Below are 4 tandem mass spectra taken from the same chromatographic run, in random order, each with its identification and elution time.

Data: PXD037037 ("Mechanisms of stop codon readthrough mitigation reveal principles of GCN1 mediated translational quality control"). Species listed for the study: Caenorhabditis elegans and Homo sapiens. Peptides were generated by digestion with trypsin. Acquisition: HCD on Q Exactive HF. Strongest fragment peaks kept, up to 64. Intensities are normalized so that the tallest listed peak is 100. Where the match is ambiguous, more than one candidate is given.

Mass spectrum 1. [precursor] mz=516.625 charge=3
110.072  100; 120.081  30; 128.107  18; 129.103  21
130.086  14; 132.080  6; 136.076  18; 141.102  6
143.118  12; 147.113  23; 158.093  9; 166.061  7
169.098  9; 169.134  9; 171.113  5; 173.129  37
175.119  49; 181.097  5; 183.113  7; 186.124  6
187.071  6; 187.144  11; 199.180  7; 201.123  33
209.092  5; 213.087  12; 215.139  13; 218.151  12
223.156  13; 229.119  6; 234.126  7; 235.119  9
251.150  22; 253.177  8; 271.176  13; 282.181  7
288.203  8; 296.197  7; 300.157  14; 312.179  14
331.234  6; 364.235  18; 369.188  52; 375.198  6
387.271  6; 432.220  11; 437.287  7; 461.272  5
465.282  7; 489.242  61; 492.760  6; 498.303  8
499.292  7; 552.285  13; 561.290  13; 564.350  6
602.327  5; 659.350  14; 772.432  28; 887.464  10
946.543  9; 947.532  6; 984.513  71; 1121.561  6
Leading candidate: VTILHPDLGIGGAER - 0.99
Labelled peaks:
- immonium H, 110.072
- LG-CO internal, 143.118
- y1-NH3, 158.093
- LG internal, 171.113
- a2, 173.129
- y1, 175.119
- b2-H2O, 183.113
- TI-CO internal, 187.144
- b2, 201.123
- PD internal, 213.087
- TI internal, 215.139
- LH-CO internal, 223.156
- DL internal, 229.119
- HP internal, 235.119
- LH internal, 251.150
- b3-H2O, 296.197
- ILH internal, 364.235
- y3, 375.198
- y4, 432.220
- TILH internal, 465.282
- y5, 489.242
- y10 2+, 492.760
- y11-H2O 2+, 552.285
- y11 2+, 561.290
- b5, 564.350
- y6, 602.327
- y7, 659.350
- y8, 772.432
- y9, 887.464
- b9, 946.543
- y10, 984.513
Elution time: 103.6 minutes

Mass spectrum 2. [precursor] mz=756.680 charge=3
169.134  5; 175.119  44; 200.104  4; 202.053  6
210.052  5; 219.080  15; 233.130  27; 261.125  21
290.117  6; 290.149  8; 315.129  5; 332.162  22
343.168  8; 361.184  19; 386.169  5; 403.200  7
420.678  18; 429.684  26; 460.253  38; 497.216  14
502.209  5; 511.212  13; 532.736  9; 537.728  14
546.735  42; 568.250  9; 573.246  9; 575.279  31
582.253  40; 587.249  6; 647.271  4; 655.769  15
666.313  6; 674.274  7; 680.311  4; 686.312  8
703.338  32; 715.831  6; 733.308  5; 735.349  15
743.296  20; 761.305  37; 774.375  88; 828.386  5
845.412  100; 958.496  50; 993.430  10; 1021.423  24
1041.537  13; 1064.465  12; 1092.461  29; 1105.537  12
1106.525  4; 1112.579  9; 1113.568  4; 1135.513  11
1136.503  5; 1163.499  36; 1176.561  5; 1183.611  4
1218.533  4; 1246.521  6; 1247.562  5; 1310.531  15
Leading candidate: ADRDESSPYAAM[+15.9949]LAAQDVADR - 0.99
Labelled peaks:
- y1, 175.119
- AQ internal, 200.104
- AM[+15.9949] internal, 219.080
- PY-CO internal, 233.130
- PY internal, 261.125
- AAM[+15.9949] internal, 290.117
- y2, 290.149
- AQD internal, 315.129
- PYA internal, 332.162
- y3, 361.184
- AAQD internal, 386.169
- PYAA internal, 403.200
- b8-H2O 2+, 420.678
- b8 2+, 429.684
- y4, 460.253
- b9-H2O 2+, 502.209
- b9 2+, 511.212
- b10-H2O 2+, 537.728
- b10 2+, 546.735
- b11-H2O 2+, 573.246
- y5, 575.279
- b11 2+, 582.253
- b5, 587.249
- b12 2+, 655.769
- b6, 674.274
- y6-NH3, 686.312
- y6, 703.338
- a7, 733.308
- precursor-CH4SO 3+, 735.349
- b7-H2O, 743.296
- b7, 761.305
- y7, 774.375
- y8-NH3, 828.386
- y8, 845.412
- y9, 958.496
- a9, 993.430
- b9, 1021.423
- y10-CH4SO, 1041.537
- a10, 1064.465
- b10, 1092.461
- y10, 1105.537
- b11, 1163.499
- y11, 1176.561
- y12-CH4SO, 1183.611
- b12, 1310.531
Elution time: 83.9 minutes

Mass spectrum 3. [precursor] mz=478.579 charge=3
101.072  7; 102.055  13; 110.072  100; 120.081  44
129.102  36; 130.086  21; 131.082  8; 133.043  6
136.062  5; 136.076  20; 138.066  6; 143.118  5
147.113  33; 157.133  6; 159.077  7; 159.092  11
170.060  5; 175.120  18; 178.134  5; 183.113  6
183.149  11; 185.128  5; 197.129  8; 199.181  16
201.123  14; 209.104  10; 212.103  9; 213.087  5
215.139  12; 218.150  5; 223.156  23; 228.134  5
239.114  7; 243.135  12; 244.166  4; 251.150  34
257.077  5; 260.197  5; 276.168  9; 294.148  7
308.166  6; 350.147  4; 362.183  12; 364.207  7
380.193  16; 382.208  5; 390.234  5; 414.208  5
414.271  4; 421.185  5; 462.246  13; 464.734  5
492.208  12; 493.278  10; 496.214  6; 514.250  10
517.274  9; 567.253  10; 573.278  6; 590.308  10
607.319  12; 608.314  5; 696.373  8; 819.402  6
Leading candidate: HLEINPDHAIM[+15.9949]K - 0.99
Labelled peaks:
- immonium E, 102.055
- immonium H, 110.072
- y1-H2O, 129.102
- y1-NH3, 130.086
- y1, 147.113
- a2, 223.156
- b2, 251.150
- y5-CH4SO 2+, 276.168
- y2, 294.148
- y5 2+, 308.166
- PDH internal, 350.147
- b3-H2O, 362.183
- b3, 380.193
- y7-CH4SO 2+, 382.208
- y7 2+, 414.208
- y4-CH4SO, 414.271
- PDHA internal, 421.185
- b4, 493.278
- b9 2+, 514.250
- b5, 607.319
- b7, 819.402
Elution time: 64.7 minutes

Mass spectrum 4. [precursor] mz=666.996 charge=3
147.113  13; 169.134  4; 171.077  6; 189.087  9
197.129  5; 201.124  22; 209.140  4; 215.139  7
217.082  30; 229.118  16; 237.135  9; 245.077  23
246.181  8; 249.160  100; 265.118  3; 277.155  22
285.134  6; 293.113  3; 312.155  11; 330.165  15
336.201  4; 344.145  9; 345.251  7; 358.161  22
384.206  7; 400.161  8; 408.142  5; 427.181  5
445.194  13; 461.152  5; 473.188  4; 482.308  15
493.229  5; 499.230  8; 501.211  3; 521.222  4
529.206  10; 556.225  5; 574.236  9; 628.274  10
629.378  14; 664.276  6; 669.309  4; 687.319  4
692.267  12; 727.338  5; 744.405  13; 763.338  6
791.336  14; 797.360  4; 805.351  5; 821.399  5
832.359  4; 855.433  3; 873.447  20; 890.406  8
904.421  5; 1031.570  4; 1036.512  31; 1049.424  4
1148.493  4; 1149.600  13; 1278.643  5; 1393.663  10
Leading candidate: YLTDIDELYEDFHVVK - 0.99
Labelled peaks:
- y1, 147.113
- TD-CO internal, 189.087
- LT-H2O internal, 197.129
- DI-CO internal, 201.124
- HV-CO internal, 209.140
- LT internal, 215.139
- TD internal, 217.082
- DI internal, 229.118
- HV internal, 237.135
- DE internal, 245.077
- y2, 246.181
- a2, 249.160
- YE-CO internal, 265.118
- b2, 277.155
- FH internal, 285.134
- YE internal, 293.113
- LTD-H2O internal, 312.155
- LTD internal, 330.165
- HVV internal, 336.201
- DID internal, 344.145
- y3, 345.251
- IDE internal, 358.161
- FHV internal, 384.206
- DFH internal, 400.161
- YED internal, 408.142
- TDID internal, 445.194
- DIDE internal, 473.188
- y4, 482.308
- b4, 493.229
- DFHV internal, 499.230
- DELY internal, 521.222
- EDFH internal, 529.206
- y5, 629.378
- y6, 744.405
- y7-H2O, 855.433
- y7, 873.447
- y8, 1036.512
- y9, 1149.600
- y10, 1278.643
- y11, 1393.663
Elution time: 141.8 minutes